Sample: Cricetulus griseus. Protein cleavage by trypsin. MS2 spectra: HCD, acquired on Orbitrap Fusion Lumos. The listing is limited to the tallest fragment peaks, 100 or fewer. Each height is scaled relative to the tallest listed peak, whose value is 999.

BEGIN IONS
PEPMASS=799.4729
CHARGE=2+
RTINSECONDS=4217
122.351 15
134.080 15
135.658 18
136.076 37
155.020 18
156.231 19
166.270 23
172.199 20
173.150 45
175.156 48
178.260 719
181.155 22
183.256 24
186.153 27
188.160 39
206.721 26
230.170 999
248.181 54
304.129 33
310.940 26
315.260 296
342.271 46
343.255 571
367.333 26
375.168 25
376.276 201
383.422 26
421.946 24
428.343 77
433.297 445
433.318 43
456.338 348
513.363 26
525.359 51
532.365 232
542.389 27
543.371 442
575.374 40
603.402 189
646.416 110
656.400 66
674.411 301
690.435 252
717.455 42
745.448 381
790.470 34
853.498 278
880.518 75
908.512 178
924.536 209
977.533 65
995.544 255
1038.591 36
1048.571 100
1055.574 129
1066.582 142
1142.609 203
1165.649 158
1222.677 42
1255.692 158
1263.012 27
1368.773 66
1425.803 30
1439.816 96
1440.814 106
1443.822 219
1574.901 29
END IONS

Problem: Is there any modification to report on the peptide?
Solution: Yes, this peptide has a TMT 6/10/11-plex tag on the N-terminus and a TMT 6/10/11-plex tag on K11.

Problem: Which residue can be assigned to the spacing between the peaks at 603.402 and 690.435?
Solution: For a gap of 87.033, the match is serine (S), with residue mass 87.032.

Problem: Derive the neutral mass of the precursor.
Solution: The m/z less the proton mass (1.00728), all multiplied by 2, is 1596.931 Da.

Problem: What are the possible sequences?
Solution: (tmt)-LLSMAYSAVGK(tmt) 99%

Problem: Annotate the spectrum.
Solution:
- 230.170: cleaved tag
- 343.255: b1+
- 433.297: y2+
- 543.371: b3+
- 745.448: b5+
- 456.338: b2+
- 674.411: b4+
- 315.260: a1+
- 853.498: y6+
- 995.544: b7+
- 690.435: y5+
- 532.365: y3+
- 924.536: y7+
- 1142.609: y9+
- 376.276: y1+
- 603.402: y4+
- 908.512: b6+
- 1255.692: y10+
- 1165.649: b9+
- 1066.582: b8+
- 1055.574: y8+
- 646.416: a4+
- 1048.571: b8-H2O+
- 428.343: a2+
- 880.518: a6+
- 656.400: b4-H2O+
- 977.533: b7-H2O+
- 525.359: b3-H2O+
- 717.455: a5+
- 1222.677: b10+
- 136.076: imm. Y
- 1038.591: a8+
- 790.470: precursor-H2O++

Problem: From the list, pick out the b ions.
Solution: b1, b2, b3, b4, b5, b6, b7, b8, b9 and b10.

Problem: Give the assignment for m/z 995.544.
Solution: The peak at m/z 995.544 is assigned to b7+, which represents the first 7 residues (LLSMAYS), charge 1+.

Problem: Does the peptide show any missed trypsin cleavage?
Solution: No missed sites.